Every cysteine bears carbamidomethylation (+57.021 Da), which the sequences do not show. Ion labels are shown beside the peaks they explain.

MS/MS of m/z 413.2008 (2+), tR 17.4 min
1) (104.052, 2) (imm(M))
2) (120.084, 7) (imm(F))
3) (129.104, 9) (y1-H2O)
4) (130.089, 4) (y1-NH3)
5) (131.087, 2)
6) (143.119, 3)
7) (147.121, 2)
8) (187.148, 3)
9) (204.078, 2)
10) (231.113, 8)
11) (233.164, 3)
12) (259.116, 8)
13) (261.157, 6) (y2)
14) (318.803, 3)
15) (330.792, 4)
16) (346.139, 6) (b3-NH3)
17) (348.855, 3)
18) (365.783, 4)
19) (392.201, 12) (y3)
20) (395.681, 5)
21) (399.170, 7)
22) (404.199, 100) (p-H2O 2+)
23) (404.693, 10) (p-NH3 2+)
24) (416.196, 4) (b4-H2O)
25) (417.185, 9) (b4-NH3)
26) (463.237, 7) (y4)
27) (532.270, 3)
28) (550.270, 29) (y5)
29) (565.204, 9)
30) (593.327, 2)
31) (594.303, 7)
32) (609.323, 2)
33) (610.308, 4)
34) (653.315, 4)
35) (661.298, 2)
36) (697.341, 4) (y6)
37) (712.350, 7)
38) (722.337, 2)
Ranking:
  QFSAMNK - very strong
PTMs: none | Elemental formula: C35H56N10O11S | Theoretical neutral mass: 824.3851 Da | Intensity explained: 68% | Precursor neutral mass: 824.387 Da

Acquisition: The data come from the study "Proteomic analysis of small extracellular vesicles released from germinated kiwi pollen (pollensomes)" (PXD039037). Taxon: Actinidia chinensis. Digestion protease: trypsin. Run on TripleTOF 6600.